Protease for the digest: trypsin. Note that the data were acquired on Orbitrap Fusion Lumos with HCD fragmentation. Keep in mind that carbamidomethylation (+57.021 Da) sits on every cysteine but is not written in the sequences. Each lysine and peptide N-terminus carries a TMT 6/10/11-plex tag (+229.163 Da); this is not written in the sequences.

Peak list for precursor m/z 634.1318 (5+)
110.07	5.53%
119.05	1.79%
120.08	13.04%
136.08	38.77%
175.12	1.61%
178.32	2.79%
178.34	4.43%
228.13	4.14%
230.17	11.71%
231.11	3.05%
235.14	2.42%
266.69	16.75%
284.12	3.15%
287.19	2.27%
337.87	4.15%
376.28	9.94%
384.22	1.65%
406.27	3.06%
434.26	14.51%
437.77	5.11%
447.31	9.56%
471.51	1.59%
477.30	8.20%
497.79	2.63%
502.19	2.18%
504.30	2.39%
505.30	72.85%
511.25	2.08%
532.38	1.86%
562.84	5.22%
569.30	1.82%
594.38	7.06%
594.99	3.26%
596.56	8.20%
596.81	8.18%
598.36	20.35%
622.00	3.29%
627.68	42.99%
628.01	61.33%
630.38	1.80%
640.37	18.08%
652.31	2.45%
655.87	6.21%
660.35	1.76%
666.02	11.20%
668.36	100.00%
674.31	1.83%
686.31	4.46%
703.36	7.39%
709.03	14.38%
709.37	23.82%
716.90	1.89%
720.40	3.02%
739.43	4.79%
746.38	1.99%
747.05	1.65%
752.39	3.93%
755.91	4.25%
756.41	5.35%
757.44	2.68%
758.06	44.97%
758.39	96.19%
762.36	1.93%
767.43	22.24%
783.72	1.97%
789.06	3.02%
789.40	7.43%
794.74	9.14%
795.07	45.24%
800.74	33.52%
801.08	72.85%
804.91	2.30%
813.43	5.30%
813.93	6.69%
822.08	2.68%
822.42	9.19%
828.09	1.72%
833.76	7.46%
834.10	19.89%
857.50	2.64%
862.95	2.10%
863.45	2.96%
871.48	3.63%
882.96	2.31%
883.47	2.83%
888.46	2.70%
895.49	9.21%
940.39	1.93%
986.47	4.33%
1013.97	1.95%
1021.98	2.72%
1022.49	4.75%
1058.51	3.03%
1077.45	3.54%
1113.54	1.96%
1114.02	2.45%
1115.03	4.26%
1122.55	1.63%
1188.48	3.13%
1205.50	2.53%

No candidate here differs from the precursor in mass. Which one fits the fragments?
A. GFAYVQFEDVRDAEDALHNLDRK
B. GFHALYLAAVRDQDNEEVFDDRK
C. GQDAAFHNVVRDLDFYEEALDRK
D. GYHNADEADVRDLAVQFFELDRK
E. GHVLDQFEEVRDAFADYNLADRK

The answer is GFAYVQFEDVRDAEDALHNLDRK, option A. b and y ion matches: 25 for A, 6 for B, 4 for C, 4 for D and 5 for E.

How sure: very strong, 99%
Peak annotations: 376.28 = y1, 532.38 = y2, 266.69 = y2++, 437.77 = y5++, 337.87 = y6+++, 562.84 = y7++, 598.36 = y8++, 655.87 = y9++, 720.40 = y10++, 755.91 = y11++, 813.43 = y12++, 627.68 = y14+++, 666.02 = y15+++, 709.03 = y16+++, 758.06 = y17+++, 800.74 = y18+++, 833.76 = y19+++, 287.19 = b1, 434.26 = b2, 505.30 = b3, 668.36 = b4, 767.43 = b5, 895.49 = b6, 986.47 = b15++, 1021.98 = b16++, 630.38 = y3-NH3, 857.50 = y5-NH3, 497.79 = y6-NH3++, 804.91 = y12-NH3++, 882.96 = y13-NH3++, 406.27 = a2, 477.30 = a3, 640.37 = a4, 739.43 = a5, 228.13 = VQ internal, 110.07 = imm H, 120.08 = imm F, 136.08 = imm Y, 230.17 = intact tag, 628.01 = y14+++ 13C, 709.37 = y16+++ 13C, 756.41 = y11++ 13C, 758.39 = y17+++ 13C, 801.08 = y18+++ 13C, 813.93 = y12++ 13C, 834.10 = y19+++ 13C, 883.47 = y13-NH3++ 13C, 1022.49 = b16++ 13C